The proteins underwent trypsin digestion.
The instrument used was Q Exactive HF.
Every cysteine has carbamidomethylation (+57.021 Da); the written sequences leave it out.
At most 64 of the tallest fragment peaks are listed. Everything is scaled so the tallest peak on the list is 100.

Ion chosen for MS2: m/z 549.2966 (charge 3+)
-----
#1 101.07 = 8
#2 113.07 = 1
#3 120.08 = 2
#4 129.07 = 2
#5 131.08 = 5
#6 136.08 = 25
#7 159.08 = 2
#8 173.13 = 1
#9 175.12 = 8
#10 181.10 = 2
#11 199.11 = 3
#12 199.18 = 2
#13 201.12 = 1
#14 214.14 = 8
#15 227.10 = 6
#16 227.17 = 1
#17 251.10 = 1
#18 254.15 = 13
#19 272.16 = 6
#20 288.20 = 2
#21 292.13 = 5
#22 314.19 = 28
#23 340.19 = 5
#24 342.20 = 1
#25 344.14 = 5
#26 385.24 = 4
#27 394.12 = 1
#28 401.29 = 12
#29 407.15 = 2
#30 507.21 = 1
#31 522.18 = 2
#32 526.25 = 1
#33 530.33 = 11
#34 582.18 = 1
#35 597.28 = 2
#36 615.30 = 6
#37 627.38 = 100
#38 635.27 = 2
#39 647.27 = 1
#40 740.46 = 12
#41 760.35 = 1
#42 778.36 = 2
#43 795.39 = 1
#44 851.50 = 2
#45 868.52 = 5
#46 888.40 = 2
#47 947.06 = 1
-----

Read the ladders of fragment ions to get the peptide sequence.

The precursor's neutral mass is 1644.868 Da, given m/z 549.2966 and charge 3+.

Starting from water plus a proton (19.018), the y series reads from the C-terminus:
y1 175.12: +156.10 = R
y2 288.20: +113.08 = L/I
y3 401.29: +113.09 = L/I
y4 530.33: +129.04 = E
y5 627.38: +97.05 = P
y6 740.46: +113.08 = L/I
y7 868.52: +128.06 = Q
Going from the last y ion to the whole peptide (MH+): 777.36 = an open gap

Beginning at a proton (1.007), read the b ions from the N-terminus:
b2 159.08: +158.07 = a gap (could be A + S, or G + T, in either order)
b3 272.16: +113.08 = L/I
b4 385.24: +113.08 = L/I
b6 615.30: +230.06 = perhaps D + D
b7 778.36: +163.06 = Y

These singly charged ions give only part of the sequence: <158.07>LL<230.06>YQLPELLR. Leu and Ile weigh the same, so both are written L.

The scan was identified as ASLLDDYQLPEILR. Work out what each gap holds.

Gap 158.07 -> AS (158.069)
Gap 230.06 -> DD (230.054)
Its calculated mass is 1644.872 Da, and the precursor gives 1644.868.

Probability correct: 0.99
Annotation:
175.12 y1
288.20 y2
401.29 y3
530.33 y4
627.38 y5
314.19 y5^2
740.46 y6
868.52 y7
159.08 b2
272.16 b3
385.24 b4
615.30 b6
778.36 b7
851.50 y7-NH3
254.15 b3-H2O
597.28 b6-H2O
760.35 b7-H2O
888.40 b8-H2O
131.08 a2
173.13 internal SL-CO
199.11 internal PE-CO
199.18 internal LL-CO
201.12 internal SL
227.10 internal PE
227.17 internal LL
292.13 internal YQ
340.19 internal LPE
342.20 internal LLD
344.14 internal LDD
394.12 internal DDY
407.15 internal DYQ
507.21 internal LDDY
522.18 internal DDYQ
101.07 immonium Q
136.08 immonium Y